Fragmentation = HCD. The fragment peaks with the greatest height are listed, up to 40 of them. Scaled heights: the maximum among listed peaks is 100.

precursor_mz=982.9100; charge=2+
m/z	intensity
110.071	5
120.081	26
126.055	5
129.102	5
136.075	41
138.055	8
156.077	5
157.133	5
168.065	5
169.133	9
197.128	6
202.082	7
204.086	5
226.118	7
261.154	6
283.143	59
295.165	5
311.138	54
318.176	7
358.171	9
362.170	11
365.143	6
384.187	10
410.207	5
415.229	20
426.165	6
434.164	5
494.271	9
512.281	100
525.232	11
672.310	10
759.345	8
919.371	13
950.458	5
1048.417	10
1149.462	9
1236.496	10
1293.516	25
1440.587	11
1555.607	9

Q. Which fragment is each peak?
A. 261.15 [y3 +GGK]; 318.18 [y4 +G]; 415.23 [y5 +P]; 512.28 [y6 +P]; 759.35 [y8 +SC(cam)]; 919.37 [y9 +C(cam)]; 1048.42 [y10 +E]; 1149.46 [y11 +T]; 1236.50 [y12 +S]; 1440.59 [y14 +FG]; 1555.61 [y15 +D]; 311.14 [b2 +YF]; 410.21 [b3 +V]; 525.23 [b4 +D]; 672.31 [b5 +F]; 1293.52 [b11]; 129.10 [y1-H2O]; 283.14 [a2]; 362.17 [internal-FVD]; 120.08 [Imm-F]; 136.08 [Imm-Y]

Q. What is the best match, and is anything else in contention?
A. YFVDFGSTEC(cam)SC(cam)PPGGGK [high]

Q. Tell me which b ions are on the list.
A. b2, b3, b4, b5 and b11.